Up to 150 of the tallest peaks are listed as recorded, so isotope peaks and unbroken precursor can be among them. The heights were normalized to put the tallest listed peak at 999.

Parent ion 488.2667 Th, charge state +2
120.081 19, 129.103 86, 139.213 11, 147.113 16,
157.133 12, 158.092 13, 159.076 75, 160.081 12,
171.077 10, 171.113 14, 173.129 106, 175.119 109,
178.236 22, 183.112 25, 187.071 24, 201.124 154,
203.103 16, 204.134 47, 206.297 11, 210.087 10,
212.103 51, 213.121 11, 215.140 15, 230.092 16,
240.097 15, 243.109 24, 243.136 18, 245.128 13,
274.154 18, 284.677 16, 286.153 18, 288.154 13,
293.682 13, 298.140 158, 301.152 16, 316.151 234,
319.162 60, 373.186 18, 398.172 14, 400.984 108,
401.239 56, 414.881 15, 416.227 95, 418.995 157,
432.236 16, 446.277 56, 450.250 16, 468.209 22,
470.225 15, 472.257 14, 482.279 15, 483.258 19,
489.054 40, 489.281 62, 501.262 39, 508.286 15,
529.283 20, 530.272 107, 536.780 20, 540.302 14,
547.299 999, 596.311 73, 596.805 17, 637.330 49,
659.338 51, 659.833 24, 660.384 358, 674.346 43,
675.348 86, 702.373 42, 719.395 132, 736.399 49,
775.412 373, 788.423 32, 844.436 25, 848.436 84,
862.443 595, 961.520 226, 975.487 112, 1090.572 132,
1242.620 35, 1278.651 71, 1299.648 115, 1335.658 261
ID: ISDIPFQR
Probability correct: 99%
Molecular formula: C44H70N12O13; Calculated mass: 974.5185 Da; Precursor mass error: +0.3 ppm; Bonds covered: 6 of 7; Protein: Uncharacterized protein LOC113500451 (LOC113500712, A0A7E5WB32); Location: 165-172; Taxon: Trichoplusia ni; Residues whose order the peaks leave open: F6-Q7
Matched peaks: 120.081 -> immonium F; 158.092 -> y(1)-NH3; 173.129 -> a(2); 175.119 -> y(1); 183.112 -> b(2)-H2O; 201.124 -> b(2); 245.128 -> int PF; 274.154 -> y(4)^2; 286.153 -> y(2)-NH3; 288.154 -> a(3); 298.140 -> b(3)-H2O; 316.151 -> b(3); 373.186 -> int PFQ; 432.236 -> y(3)-H2O; 450.250 -> y(3); 530.272 -> y(4)-NH3; 547.299 -> y(4); 660.384 -> y(5); 775.412 -> y(6); 844.436 -> y(7)-H2O; 862.443 -> y(7)

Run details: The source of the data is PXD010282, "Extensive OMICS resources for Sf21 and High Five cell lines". Organisms in this study: Spodoptera frugiperda and Trichoplusia ni. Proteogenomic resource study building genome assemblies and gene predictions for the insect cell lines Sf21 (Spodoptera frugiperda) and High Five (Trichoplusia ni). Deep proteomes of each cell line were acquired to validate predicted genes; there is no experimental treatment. Conditions of this sample: strain: High Five; material: cells; extract: tryptic peptides, high pH reversed-phase prefractionated; method: MaxQuant Andromeda peak list, HCD FTMS. Digestion: trypsin. Peaks come from MaxQuant's processed lists, in which most multiply charged fragments are given as 1+.